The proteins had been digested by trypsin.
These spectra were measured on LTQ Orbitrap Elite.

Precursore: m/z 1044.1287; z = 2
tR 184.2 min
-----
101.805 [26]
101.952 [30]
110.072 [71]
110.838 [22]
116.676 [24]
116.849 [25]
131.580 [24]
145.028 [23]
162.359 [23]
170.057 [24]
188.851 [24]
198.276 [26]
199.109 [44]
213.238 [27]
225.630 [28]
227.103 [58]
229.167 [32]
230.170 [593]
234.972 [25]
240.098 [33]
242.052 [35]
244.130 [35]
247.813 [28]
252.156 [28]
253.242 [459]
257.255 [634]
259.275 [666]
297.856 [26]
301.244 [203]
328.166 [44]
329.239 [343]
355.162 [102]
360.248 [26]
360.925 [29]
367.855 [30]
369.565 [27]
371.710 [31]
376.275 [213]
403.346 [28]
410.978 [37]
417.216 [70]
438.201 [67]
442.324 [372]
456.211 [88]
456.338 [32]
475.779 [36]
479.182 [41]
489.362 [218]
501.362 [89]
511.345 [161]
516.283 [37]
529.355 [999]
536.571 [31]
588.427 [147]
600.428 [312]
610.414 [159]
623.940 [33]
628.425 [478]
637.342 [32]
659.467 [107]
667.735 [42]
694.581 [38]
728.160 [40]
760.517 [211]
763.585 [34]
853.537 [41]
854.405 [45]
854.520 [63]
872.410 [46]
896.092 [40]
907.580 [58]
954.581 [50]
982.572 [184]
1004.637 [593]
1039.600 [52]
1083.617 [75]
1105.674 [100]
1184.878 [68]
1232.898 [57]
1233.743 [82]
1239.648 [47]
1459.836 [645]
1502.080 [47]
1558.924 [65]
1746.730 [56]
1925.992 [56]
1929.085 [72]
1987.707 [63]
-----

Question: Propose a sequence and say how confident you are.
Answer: {"(tmt)-VLSVPEQTPFTAVLK(tmt)": "99%"}

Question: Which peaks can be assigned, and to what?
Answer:
199.11	internal TP
227.10	internal PE
230.17	whole tag
301.24	a1
329.24	b1
355.16	internal PEQ
376.28	y1
417.22	internal PFTA
442.32	b2
456.21	internal PEQT
489.36	y2
501.36	a3
511.35	b3-H2O
516.28	internal PFTAV
529.36	b3
588.43	y3
600.43	a4
610.41	b4-H2O
628.43	b4
659.47	y4
760.52	y5
854.52	b6
907.58	y6
954.58	a7
982.57	b7
1004.64	y7
1083.62	b8
1105.67	y8
1233.74	y9
1459.84	y11
1558.92	y12

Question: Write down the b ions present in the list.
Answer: b1, b2, b3, b4, b6, b7 and b8.

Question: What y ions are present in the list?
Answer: y1, y2, y3, y4, y5, y6, y7, y8, y9, y11 and y12.

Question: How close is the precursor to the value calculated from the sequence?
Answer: Calculated m/z: 1044.1295; error: -0.7 ppm.